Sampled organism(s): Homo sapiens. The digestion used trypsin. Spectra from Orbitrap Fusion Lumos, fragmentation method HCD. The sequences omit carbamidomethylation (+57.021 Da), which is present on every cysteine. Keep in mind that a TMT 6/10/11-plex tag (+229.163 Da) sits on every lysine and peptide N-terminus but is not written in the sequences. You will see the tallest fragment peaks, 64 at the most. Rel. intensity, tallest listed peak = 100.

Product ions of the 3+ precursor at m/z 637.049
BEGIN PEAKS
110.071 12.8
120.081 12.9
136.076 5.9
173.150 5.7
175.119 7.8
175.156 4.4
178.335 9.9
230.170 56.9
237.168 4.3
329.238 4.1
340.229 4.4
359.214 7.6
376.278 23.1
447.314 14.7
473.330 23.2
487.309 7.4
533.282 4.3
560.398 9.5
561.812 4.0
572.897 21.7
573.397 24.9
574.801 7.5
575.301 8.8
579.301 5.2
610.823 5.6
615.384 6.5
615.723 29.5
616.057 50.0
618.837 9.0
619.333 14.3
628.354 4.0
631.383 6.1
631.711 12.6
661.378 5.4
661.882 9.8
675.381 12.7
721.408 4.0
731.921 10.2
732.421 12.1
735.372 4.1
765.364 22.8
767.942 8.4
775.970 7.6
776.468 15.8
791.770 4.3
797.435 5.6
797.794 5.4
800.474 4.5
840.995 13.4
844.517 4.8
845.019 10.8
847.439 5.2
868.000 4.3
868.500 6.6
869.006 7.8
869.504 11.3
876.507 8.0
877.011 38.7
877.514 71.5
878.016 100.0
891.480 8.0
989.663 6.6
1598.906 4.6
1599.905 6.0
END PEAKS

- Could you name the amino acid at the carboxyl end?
  Lysine (K).

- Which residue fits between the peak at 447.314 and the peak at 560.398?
  The step is 113.084; leucine or isoleucine (L/I) has residue mass 113.084 and matches it.

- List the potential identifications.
  EGYADKNLIAK, near certain, 99%

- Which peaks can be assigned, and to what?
  immonium Y = 136.08, intact tag = 230.17, b1 = 359.21, y1 = 376.28, y2 = 447.31, y3 = 560.40, b6++ = 561.81, y6++ = 572.90, y6++ isotope = 573.40, b3 = 579.30, b7++ = 618.84, parent-NH3+++ = 631.38, b8++ = 675.38, b9++ = 731.92, b9++ isotope = 732.42, b5 = 765.36, y10++ = 775.97

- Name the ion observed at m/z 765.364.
  Assignment for m/z 765.364: b5, i.e. the first 5 residues (EGYAD), charge 1+.

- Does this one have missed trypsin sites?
  Missed after K6; count 1.

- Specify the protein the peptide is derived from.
  Protein BUD31 homolog (BUD31, P41223), residues 81 to 91.